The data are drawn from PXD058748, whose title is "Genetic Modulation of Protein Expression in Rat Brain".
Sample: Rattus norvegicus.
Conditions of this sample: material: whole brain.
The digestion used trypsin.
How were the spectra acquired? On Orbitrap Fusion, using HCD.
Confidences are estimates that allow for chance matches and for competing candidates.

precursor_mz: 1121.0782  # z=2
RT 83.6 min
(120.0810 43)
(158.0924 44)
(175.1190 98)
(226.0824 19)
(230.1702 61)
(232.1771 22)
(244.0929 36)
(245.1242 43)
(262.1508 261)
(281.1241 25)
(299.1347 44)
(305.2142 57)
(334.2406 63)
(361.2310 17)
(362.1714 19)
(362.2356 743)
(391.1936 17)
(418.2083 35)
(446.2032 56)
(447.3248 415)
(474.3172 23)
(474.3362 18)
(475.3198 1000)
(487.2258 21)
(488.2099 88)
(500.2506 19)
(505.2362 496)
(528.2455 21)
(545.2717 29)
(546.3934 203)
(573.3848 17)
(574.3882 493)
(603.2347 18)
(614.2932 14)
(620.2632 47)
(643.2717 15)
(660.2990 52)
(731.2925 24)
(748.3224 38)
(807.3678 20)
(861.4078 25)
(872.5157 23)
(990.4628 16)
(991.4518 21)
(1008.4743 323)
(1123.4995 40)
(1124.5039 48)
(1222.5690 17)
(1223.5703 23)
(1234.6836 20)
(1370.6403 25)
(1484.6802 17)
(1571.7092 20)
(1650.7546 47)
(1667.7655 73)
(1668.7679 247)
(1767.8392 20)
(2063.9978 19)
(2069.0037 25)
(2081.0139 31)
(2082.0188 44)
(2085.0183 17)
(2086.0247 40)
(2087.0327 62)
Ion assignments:
y1 +R	175.1190
y2 +S	262.1508
y3 +E	391.1936
y4 +N	505.2362
y5 +D	620.2632
y6 +Q	748.3224
y7 +I	861.4078
y8 +F	1008.4743
y9 +D	1123.4995
y10 +V	1222.5690
y14	1667.7655
b1 +(tmtpro)-G	362.2356
b2 +L	475.3198
b3 +V	574.3882
b6 +PSN	872.5157
y1-NH3	158.0924
y2-NH3	245.1242
y4-H2O	487.2258
y4-NH3	488.2099
y5-NH3	603.2347
y6-NH3	731.2925
y8-H2O	990.4628
y8-NH3	991.4518
a1	334.2406
a2	447.3248
a3	546.3934
int. QD	244.0929
int. PSN-H2O	281.1241
int. PSN	299.1347
int. FVD	362.1714
int. PSNF	446.2032
int. PSNFV	545.2717
int. PSNFVD	660.2990
imm(F)	120.0810
intact tag	305.2142
y9 13C	1124.5039
y10 13C	1223.5703
Candidate: (tmtpro)-GLVPSNFVDFIQDNESR (very high)
PTMs: a TMTpro tag on the N-terminus
Precursor mass error: +0.9 ppm
Share of listed intensity explained: 84%
Bond coverage: 14 of 16
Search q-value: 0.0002
Protein: RIMS-binding protein 2 (Rimbp2, Q9JIR1)
Residues: 219-235
Protein's organism: Rattus norvegicus
Observed mass: 2240.142 Da
Residues the ladder does not order: P4-N6